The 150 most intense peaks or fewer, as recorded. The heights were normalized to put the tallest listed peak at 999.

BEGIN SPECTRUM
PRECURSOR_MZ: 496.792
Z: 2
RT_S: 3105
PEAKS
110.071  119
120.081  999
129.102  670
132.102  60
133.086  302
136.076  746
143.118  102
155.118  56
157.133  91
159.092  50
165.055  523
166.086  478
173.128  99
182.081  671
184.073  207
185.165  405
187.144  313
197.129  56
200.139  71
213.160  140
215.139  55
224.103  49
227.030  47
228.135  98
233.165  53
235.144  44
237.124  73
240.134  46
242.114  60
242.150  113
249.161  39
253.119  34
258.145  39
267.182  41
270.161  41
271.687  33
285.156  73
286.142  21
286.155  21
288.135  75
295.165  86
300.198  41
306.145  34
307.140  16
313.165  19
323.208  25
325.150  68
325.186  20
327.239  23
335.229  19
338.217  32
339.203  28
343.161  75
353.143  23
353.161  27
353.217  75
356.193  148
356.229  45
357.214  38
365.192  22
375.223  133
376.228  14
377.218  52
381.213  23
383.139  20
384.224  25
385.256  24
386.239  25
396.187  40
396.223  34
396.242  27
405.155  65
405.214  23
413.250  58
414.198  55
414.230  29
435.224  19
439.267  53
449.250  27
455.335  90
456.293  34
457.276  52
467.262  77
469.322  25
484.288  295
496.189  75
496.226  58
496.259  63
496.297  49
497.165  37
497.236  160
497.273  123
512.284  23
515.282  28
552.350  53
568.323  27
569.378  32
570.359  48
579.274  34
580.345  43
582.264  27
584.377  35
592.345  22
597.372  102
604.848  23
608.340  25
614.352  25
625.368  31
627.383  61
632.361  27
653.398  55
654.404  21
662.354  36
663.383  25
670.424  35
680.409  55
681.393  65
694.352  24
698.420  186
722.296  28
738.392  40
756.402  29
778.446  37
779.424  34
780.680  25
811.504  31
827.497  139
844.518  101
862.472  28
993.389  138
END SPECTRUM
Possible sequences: {"TLKNLGALY": "confident"}
Theoretical neutral mass: 991.5702 Da
Intensity explained: 26%
From protein: Kinesin light chain 1 (KLC1, Q07866)
Precursor neutral mass: 991.569 Da
What each peak is:
136.076,immonium Y
182.081,y1
187.144,a2
698.420,b7
356.193,internal NLGA
242.150,internal LGA
295.165,y2
285.156,internal NLG
681.393,b7-NH3
627.383,b6
413.250,internal KNLG
197.129,b2-H2O
680.409,b7-H2O
215.139,b2
439.267,b4-H2O
552.350,b5-H2O
457.276,b4
570.359,b5
356.229,internal LKN
778.446,y7
670.424,a7
811.504,b8
381.213,y7-NH3^2+
405.214,y4-H2O

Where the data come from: The sample originates from Homo sapiens. Recorded for this sample: material: lung tumor tissue; clinical group: non-small cell lung carcinoma; extract: MHC class I immunoprecipitation (W6/32), eluted peptides. The samples were not digested with a protease. Mass spectrometer: orbitrap.